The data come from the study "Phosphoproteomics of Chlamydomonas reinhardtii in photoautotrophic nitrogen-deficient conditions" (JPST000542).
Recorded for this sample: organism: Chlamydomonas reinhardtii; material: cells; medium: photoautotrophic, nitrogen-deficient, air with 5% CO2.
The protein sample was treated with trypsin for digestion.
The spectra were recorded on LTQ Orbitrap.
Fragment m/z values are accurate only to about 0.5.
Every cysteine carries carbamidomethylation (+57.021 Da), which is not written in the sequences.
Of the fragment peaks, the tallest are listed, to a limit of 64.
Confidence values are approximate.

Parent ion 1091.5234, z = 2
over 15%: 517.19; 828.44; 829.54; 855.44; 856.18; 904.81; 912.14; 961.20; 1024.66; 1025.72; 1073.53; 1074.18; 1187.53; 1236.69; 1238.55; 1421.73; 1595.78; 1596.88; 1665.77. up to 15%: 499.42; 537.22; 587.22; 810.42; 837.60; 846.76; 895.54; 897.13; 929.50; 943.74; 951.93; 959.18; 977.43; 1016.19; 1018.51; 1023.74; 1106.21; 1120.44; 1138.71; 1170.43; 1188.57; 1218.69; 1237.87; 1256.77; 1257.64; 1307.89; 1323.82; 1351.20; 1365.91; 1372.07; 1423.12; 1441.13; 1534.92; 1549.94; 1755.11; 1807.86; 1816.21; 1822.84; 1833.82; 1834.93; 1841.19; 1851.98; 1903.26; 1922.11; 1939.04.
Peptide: FNLPDSSGGALQS[+79.9663]PTLSVSPK
Probability correct: 0.98
Mods: phosphorylation on S13; Monoisotopic mass: 2181.0355 Da; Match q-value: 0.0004; Observed mass: 2181.032 Da
Peak labels: y5-H2O 499.42, y5 517.19, b5 587.22, y8-H2O 810.42, y8 828.44, y8 13C 829.54, y18-H3PO4 2+ 855.44, y17 2+ 856.18, y18-H2O 2+ 895.54, y18 2+ 904.81, y19-H3PO4 2+ 912.14, b10-NH3 929.50, y19-H2O 2+ 951.93, y19 2+ 961.20, y9-H2O 977.43, y11-H3PO4 1138.71, b12-NH3 1170.43, b12 1187.53, b12 13C 1188.57, y11-H2O 1218.69, y11 1236.69, y11 13C 1237.87, y14-H3PO4 1323.82, y14 1421.73, y16 1595.78, y16 13C 1596.88, b16 1665.77, y18 1807.86, y19-H3PO4 1822.84, b18-H2O 1833.82, b18-H2O 13C 1834.93, b18 1851.98, b19 1939.04